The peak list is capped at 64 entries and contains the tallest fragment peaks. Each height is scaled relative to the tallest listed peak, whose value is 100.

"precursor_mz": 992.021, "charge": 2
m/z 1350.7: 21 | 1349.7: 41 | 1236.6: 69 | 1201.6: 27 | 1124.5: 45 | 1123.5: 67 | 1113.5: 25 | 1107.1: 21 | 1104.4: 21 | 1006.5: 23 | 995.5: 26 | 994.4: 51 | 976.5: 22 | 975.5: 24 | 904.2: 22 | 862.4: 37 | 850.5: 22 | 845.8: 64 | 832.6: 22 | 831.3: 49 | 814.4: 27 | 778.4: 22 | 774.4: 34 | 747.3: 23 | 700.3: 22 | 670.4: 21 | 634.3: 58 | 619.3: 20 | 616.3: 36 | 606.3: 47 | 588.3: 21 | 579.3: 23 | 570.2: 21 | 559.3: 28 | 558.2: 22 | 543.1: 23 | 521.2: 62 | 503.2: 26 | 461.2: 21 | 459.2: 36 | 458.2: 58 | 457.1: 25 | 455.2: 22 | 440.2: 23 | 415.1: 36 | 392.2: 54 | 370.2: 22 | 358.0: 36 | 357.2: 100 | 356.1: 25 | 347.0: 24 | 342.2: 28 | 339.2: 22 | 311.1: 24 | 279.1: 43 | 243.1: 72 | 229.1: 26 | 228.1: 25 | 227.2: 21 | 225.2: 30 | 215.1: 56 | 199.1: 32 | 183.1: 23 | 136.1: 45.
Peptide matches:
1. EIYDLLLEYGNTTTPIK [99%]
Mods: none
Cleavages seen: 11 of 16
Species: Trichodesmium erythraeum
Measured neutral mass: 1982.027 Da
Peak labels:
m/z 1350.7: 21 "y12 iso1" | 1349.7: 41 "y12" | 1236.6: 69 "y11" | 1201.6: 27 "unknown" | 1124.5: 45 "y10 iso1" | 1123.5: 67 "y10" | 1113.5: 25 "unknown" | 1107.1: 21 "unknown" | 1104.4: 21 "unknown" | 1006.5: 23 "unknown" | 995.5: 26 "y9 iso1" | 994.4: 51 "y9" | 976.5: 22 "unknown" | 975.5: 24 "unknown" | 904.2: 22 "unknown" | 862.4: 37 "unknown" | 850.5: 22 "unknown" | 845.8: 64 "unknown" | 832.6: 22 "unknown" | 831.3: 49 "y8" | 814.4: 27 "y8-NH3" | 778.4: 22 "unknown" | 774.4: 34 "y7" | 747.3: 23 "b6" | 700.3: 22 "unknown" | 670.4: 21 "unknown" | 634.3: 58 "b5" | 619.3: 20 "y11 2+" | 616.3: 36 "b5-H2O" | 606.3: 47 "a5" | 588.3: 21 "unknown" | 579.3: 23 "unknown" | 570.2: 21 "unknown" | 559.3: 28 "y5" | 558.2: 22 "unknown" | 543.1: 23 "unknown" | 521.2: 62 "b4" | 503.2: 26 "b4-H2O" | 461.2: 21 "unknown" | 459.2: 36 "unknown" | 458.2: 58 "y4" | 457.1: 25 "unknown" | 455.2: 22 "unknown" | 440.2: 23 "y4-H2O" | 415.1: 36 "unknown" | 392.2: 54 "unknown" | 370.2: 22 "unknown" | 358.0: 36 "unknown" | 357.2: 100 "y3" | 356.1: 25 "unknown" | 347.0: 24 "unknown" | 342.2: 28 "unknown" | 339.2: 22 "y3-H2O" | 311.1: 24 "unknown" | 279.1: 43 "unknown" | 243.1: 72 "b2" | 229.1: 26 "unknown" | 228.1: 25 "unknown" | 227.2: 21 "unknown" | 225.2: 30 "b2-H2O" | 215.1: 56 "a2" | 199.1: 32 "unknown" | 183.1: 23 "unknown" | 136.1: 45 "Y immonium".

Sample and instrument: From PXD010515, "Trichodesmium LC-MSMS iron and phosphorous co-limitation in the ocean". Sampled organism(s): Trichodesmium erythraeum IMS101. Conditions of this sample: strain: IMS101. Proteins were proteolysed with trypsin. Which instrument? Orbitrap Fusion. Fragment tolerance: 0.5 m/z.